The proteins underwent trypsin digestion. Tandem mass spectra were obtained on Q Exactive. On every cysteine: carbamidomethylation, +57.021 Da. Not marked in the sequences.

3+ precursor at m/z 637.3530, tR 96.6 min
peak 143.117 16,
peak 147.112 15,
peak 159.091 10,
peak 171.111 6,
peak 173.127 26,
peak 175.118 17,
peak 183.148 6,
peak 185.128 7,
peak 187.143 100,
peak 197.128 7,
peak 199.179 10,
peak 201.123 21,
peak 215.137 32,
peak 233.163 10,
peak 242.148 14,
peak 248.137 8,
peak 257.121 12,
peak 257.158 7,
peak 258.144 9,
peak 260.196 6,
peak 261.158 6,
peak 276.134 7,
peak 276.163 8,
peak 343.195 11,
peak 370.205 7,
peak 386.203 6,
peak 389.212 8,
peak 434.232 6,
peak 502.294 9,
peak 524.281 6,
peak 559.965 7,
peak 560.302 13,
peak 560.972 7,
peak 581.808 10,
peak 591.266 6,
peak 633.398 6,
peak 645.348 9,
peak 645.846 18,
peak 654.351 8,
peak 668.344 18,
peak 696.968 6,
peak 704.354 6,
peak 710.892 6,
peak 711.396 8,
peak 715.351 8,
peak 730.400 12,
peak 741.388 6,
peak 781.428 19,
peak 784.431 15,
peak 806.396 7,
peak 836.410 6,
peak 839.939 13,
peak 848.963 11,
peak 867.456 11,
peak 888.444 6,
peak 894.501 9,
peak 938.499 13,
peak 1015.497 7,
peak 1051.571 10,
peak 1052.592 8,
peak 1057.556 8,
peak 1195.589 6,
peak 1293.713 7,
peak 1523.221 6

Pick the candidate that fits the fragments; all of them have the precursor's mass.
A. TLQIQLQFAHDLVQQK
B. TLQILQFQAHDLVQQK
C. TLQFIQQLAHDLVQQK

Answer: C

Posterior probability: 0.99
Labelled peaks: y1 = 147.112 | LA internal = 185.128 | a2 = 187.143 | b2-H2O = 197.128 | b2 = 215.137 | FI-CO internal = 233.163 | LQ internal = 242.148 | QF-CO internal = 248.137 | QQ internal = 257.121 | y2-H2O = 257.158 | y2-NH3 = 258.144 | FI internal = 261.158 | QF internal = 276.134 | b3 = 343.195 | IQQ internal = 370.205 | y3-NH3 = 386.203 | LQF internal = 389.212 | y7(2+) = 434.232 | y4 = 502.294 | y10-NH3(2+) = 581.808 | y11-H2O(2+) = 645.348 | y11-NH3(2+) = 645.846 | y11(2+) = 654.351 | y12(2+) = 710.892 | y12(2+) isotope = 711.396 | y6 = 730.400 | y13(2+) = 784.431 | y14-NH3(2+) = 839.939 | y7 = 867.456 | y8 = 938.499 | y9 = 1051.571